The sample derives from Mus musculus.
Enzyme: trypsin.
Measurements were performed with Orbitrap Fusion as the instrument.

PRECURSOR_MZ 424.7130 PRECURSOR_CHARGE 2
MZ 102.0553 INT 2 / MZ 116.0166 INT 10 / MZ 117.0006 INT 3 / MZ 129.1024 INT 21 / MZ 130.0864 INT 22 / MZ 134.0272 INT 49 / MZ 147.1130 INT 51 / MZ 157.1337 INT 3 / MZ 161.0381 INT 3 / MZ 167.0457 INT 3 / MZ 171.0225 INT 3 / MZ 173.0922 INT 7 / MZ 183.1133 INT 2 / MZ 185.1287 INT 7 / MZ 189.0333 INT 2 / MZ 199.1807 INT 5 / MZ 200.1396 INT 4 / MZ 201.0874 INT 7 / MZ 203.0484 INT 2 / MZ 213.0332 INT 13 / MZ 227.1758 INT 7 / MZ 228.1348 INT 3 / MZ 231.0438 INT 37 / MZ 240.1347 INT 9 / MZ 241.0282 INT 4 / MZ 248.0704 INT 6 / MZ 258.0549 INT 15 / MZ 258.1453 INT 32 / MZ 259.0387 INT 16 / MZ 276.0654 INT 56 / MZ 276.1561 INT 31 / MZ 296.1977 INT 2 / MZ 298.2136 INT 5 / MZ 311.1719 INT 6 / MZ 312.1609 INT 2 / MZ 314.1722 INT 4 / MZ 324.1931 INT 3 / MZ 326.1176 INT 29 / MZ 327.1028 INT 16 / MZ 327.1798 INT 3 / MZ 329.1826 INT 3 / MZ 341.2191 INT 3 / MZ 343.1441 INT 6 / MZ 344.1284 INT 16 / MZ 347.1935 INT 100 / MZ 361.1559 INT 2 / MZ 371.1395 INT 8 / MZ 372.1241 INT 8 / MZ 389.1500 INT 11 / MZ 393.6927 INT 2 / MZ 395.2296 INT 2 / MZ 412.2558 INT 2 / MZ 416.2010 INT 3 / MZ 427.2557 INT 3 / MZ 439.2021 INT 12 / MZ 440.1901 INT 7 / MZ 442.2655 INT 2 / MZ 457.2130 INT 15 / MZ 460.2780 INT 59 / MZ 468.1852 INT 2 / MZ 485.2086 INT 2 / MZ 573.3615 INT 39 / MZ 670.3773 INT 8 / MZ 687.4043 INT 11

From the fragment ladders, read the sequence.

Precursor m/z 424.7130 at 2+ works out to 847.411 Da neutral mass.

Reading from the C-terminal end, the y series starts at water plus a proton (19.018):
y1 147.1130: +128.0952 = K
y2 276.1561: +129.0431 = E
y3 347.1935: +71.0374 = A
y4 460.2780: +113.0845 = L/I
y5 573.3615: +113.0835 = L/I
y6 687.4043: +114.0428 = N
Subtract the last y ion from the whole peptide (MH+): 161.01 = C(+58.01)

The b series goes from the N-terminus, and its starting value is a proton (1.007):
b2 276.0654: +275.0581 = a gap consistent with C(+58.01) + N
b3 389.1500: +113.0846 = L/I

The spectrum is assigned to C[+58.0055]NLLAEK, calculated mass 847.411 Da. The steps do not tell L from I, so the letters chosen there are not shown by the ladders.

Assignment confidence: almost certain
Peak assignments: Imm-E 102.0553; y1-H2O 129.1024; y1-NH3 130.0864; a1 134.0272; y1 147.1130; internal-LA-CO 157.1337; internal-AE-CO 173.0922; internal-LA 185.1287; internal-LL-CO 199.1807; internal-NL-CO 200.1396; internal-AE 201.0874; internal-LL 227.1758; internal-NL 228.1348; a2 248.0704; b2-H2O 258.0549; y2-H2O 258.1453; b2-NH3 259.0387; b2 276.0654; y2 276.1561; internal-LLA 298.2136; internal-LAE 314.1722; y3-H2O 329.1826; internal-NLL 341.2191; y3 347.1935; a3 361.1559; b3-H2O 371.1395; b3-NH3 372.1241; b3 389.1500; internal-NLLA 412.2558; p-NH3++ 416.2010; internal-LLAE 427.2557; y4-H2O 442.2655; y4 460.2780; b4-NH3 485.2086; y5 573.3615; y6-NH3 670.3773; y6 687.4043